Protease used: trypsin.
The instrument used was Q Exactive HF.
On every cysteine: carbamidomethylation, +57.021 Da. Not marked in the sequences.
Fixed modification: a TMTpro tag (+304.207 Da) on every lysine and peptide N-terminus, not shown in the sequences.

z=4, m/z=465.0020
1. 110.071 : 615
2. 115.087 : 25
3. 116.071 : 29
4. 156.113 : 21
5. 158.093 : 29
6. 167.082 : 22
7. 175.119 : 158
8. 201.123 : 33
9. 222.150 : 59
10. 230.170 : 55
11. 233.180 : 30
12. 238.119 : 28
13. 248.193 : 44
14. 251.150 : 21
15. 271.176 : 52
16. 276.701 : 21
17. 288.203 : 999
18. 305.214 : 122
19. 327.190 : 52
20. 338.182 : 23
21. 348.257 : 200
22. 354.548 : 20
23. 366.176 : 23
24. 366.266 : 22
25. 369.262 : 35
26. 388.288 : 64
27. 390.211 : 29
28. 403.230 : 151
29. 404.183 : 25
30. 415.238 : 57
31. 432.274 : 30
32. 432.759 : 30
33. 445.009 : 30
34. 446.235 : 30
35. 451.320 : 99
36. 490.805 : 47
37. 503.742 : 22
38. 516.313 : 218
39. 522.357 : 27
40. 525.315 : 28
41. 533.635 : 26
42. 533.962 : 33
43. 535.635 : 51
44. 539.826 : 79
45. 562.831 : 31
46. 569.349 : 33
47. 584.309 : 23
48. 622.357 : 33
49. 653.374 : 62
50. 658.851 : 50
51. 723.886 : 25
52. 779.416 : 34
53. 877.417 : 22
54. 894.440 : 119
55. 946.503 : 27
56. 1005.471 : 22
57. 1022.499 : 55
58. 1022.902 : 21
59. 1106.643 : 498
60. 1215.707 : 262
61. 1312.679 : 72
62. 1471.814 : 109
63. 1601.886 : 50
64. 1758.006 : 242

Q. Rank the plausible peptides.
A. KQDS[+79.9663]GHLDLR - confident, 99%

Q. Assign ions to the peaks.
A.
- imm. H, 110.071
- y1-NH3, 158.093
- y1, 175.119
- HL internal, 251.150
- y2-NH3, 271.176
- y2, 288.203
- cleaved tag, 305.214
- y5^2, 327.190
- HLD internal, 366.176
- b1^2, 369.262
- y7-H3PO4^2, 390.211
- y3, 403.230
- b3^2, 490.805
- y4, 516.313
- b4-H3PO4^2, 525.315
- b6-H3PO4^2, 622.357
- y5, 653.374
- y7-H3PO4, 779.416
- y8-H3PO4, 894.440
- y9-H3PO4, 1022.499
- b5-H3PO4, 1106.643
- b8-H3PO4, 1471.814

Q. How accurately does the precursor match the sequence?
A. Against the calculated m/z of 465.0023, the error is -0.7 ppm.

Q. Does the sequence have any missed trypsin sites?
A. Uncut after K1; total 1.

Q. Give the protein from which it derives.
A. mRNA m(6)A methyltransferase (Mettl3, Q4V8G6), residues 27 to 36.